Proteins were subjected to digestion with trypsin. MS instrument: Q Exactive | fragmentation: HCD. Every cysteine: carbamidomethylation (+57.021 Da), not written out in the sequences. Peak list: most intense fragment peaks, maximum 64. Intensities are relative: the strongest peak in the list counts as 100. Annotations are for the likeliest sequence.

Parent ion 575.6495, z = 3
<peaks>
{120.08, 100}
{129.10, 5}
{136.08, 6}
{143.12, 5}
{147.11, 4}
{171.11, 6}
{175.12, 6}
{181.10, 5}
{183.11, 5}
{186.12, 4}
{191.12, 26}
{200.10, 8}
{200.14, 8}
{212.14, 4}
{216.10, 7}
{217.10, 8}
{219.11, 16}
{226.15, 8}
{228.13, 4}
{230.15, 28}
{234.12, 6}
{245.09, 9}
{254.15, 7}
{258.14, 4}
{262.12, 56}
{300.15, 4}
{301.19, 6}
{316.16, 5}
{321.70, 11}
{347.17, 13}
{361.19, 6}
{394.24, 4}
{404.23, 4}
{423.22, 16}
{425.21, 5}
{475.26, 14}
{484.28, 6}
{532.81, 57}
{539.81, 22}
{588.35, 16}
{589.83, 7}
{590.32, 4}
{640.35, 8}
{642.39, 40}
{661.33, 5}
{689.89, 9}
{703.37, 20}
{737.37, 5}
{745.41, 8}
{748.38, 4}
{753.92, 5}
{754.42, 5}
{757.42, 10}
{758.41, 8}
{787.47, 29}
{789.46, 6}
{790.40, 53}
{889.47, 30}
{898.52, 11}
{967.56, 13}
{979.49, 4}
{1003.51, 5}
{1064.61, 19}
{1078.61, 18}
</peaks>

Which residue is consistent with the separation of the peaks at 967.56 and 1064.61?
Difference 97.05, in line with proline (P) (residue mass 97.05).

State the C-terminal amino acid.
Lysine [K].

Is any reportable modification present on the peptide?
Nope.

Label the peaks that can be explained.
F immonium (120.08), y1-H2O (129.10), y1 (147.11), a2 (191.12), int. AQ (200.10), int. QV-CO (200.14), int. TN (216.10), b2 (219.11), int. QV (228.13), y2-H2O (258.14), y5^2 (321.70), b3 (347.17), int. PPID (423.22), y8^2 (484.28), y9^2 (532.81), y10^2 (589.83), y11^2 (640.35), y5 (642.39), b6 (661.33), y12^2 (689.89), y13^2 (753.92), y13^2 iso1 (754.42), y6 (757.42), y8 (967.56), y9 (1064.61)

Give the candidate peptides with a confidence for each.
1. FAQVTNPPIDPLREK	99%